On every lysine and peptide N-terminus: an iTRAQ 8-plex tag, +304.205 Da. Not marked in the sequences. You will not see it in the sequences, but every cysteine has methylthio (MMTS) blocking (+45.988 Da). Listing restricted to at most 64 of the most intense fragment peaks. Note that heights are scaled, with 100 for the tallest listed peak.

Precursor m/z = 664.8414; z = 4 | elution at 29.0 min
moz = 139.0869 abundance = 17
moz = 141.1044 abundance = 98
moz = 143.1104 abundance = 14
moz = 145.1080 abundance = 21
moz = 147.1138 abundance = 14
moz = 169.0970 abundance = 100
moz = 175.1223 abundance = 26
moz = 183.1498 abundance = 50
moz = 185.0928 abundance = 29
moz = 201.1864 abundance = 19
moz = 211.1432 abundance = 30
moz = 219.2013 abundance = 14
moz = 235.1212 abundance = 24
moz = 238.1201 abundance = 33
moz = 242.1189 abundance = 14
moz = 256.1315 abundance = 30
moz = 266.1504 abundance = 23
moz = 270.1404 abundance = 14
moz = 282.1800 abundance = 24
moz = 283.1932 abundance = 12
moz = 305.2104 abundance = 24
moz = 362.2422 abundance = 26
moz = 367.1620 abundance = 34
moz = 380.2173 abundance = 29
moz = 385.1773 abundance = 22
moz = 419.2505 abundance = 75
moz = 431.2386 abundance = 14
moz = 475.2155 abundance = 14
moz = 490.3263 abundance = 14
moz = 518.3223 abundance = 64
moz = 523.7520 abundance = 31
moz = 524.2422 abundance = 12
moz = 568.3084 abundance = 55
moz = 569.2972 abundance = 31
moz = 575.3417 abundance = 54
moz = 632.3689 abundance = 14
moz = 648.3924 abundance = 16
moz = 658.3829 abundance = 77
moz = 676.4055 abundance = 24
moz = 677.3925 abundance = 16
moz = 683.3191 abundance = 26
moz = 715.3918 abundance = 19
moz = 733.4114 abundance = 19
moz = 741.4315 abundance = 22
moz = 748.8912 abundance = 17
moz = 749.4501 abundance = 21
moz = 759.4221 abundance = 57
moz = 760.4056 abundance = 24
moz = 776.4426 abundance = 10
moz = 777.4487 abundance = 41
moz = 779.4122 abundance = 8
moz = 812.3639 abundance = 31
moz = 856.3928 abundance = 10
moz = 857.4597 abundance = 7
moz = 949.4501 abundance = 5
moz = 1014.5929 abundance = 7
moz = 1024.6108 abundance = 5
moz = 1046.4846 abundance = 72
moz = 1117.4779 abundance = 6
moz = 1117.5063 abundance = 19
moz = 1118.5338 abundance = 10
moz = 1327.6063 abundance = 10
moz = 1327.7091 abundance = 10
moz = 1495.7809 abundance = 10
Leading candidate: GGVGTTPASEPAPLAPHEDHQQR - 99%
Chemical formula: C106[13C]7H178N35[15N]O38; Theoretical neutral mass: 2655.3308 Da; Precursor error: +2.1 ppm; Matched intensity: 46%; Bonds covered: 12 of 22; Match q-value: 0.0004; From protein: Calmin (CLMN, Q96JQ2); Protein positions: 803-825; Measured neutral mass: 2655.336 Da; Order not fixed by the main ion series: G1-G2, P7-L14, D19-H20
Peaks accounted for: y1 = 175.1223, internal PAS-18 = 238.1201, internal PAS = 256.1315, internal PAP = 266.1504, internal APL = 282.1800, whole tag = 305.2104, b2 = 419.2505, y3 = 431.2386, y7(2+) = 475.2155, a3 = 490.3263, b3 = 518.3223, y8(2+) = 523.7520, b4 = 575.3417, b5-18 = 658.3829, b5 = 676.4055, y5 = 683.3191, a6 = 749.4501, b6-18 = 759.4221, b6 = 777.4487, y6 = 812.3639, y8 = 1046.4846, y9 = 1117.5063

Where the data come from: Sample origin: Homo sapiens. Recorded for this sample: strain: Calu-3; material: cells. Enzymatic digestion was performed using trypsin. Acquisition was done on TripleTOF 5600.